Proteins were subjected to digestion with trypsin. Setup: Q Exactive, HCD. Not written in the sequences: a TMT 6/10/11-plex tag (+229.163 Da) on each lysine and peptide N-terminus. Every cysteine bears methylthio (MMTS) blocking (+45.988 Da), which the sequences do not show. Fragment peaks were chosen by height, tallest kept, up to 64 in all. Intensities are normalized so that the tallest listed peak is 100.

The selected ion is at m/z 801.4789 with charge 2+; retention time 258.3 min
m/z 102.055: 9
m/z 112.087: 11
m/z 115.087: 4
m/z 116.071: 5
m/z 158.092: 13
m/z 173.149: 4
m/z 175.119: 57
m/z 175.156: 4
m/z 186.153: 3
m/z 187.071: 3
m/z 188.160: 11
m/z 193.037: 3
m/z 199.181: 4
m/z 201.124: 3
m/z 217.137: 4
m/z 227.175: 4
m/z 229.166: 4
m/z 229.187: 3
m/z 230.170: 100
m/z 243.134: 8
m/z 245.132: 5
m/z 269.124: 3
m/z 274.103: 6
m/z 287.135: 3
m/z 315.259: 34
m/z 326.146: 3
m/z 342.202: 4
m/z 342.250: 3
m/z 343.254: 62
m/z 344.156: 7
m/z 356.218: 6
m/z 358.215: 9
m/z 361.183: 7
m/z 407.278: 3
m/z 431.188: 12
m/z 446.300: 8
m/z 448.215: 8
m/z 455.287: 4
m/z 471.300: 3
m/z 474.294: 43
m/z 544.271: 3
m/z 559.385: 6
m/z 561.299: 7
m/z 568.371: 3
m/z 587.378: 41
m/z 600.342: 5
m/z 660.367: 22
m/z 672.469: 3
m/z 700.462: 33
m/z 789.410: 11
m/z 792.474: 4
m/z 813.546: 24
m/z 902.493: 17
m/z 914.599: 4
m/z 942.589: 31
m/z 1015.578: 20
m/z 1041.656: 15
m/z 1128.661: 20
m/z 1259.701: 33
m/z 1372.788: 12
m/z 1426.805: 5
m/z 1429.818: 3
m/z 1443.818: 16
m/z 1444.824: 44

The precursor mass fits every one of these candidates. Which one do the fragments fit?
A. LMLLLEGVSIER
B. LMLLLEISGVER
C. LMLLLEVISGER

Candidate C.

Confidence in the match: 0.99
Interpreted peaks: whole tag (230.170), b(1)+ (343.254), y(1)+ (175.119), b(2)+ (474.294), b(3)+ (587.378), a(1)+ (315.259), y(11)+ (1259.701), b(4)+ (700.462), b(6)+ (942.589), b(5)+ (813.546), y(6)+ (660.367), y(10)+ (1128.661), y(9)+ (1015.578), y(8)+ (902.493), b(7)+ (1041.656), y(1)-NH3+ (158.092), y(4)-NH3+ (431.188), y(7)+ (789.410), imm. R-NH3 (112.087), imm. E (102.055), internal-MLL (358.215), a(2)+ (446.300), y(4)+ (448.215), internal-LE (243.134), y(3)+ (361.183), y(3)-NH3+ (344.156), y(5)+ (561.299), internal-SGE (274.103), internal-LLE (356.218), a(3)+ (559.385), internal-ML (245.132), internal-LLEV (455.287), internal-ML-CO (217.137), internal-LL (227.175), internal-LL-CO (199.181), internal-LEV (342.202), p-H2O++ (792.474), a(6)+ (914.599), y(2)-NH3+ (287.135), internal-MLLL (471.300), a(4)+ (672.469), internal-GE (187.071), y(5)-NH3+ (544.271), internal-IS (201.124)